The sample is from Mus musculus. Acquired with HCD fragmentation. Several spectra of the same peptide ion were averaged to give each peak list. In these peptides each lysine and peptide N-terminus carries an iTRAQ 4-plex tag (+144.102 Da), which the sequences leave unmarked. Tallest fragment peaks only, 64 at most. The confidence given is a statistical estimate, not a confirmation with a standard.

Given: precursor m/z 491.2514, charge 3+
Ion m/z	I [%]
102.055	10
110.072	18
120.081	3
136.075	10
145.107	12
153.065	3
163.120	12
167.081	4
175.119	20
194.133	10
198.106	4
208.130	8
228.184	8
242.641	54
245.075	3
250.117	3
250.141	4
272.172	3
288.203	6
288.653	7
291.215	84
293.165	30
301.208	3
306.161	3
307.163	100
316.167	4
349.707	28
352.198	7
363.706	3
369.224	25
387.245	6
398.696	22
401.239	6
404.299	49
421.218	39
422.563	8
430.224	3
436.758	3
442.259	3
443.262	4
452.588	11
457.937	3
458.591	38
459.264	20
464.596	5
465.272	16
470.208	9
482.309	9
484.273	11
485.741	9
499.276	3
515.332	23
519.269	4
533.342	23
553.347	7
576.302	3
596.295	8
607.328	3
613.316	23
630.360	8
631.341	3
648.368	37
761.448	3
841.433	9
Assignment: RNS[+79.9663]EIDELK
Confidence: almost certain, 99%
Formula: C53[13C]6H103N16[15N]2O23P
Source protein: Pericentrin (Pcnt, P48725)
Residues: 1435-1443
Residues the ladder does not order: S3-E4
Annotated peaks: 291.215 y1, 404.299 y2, 533.342 y3, 648.368 y4, 761.448 y5, 301.208 b1, 208.130 b2++, 470.208 b6++, 515.332 y3-H2O, 630.360 y4-H2O, 631.341 y4-NH3, 484.273 b3-H3PO4, 242.641 b3-H3PO4++, 613.316 b4-H3PO4, 307.163 b4-H3PO4++, 363.706 b5-H3PO4++, 841.433 b6-H3PO4, 421.218 b6-H3PO4++, 485.741 b7-H3PO4++, 458.591 precursor-H3PO4+++, 245.075 internal DE, 102.055 immonium E, 145.107 whole tag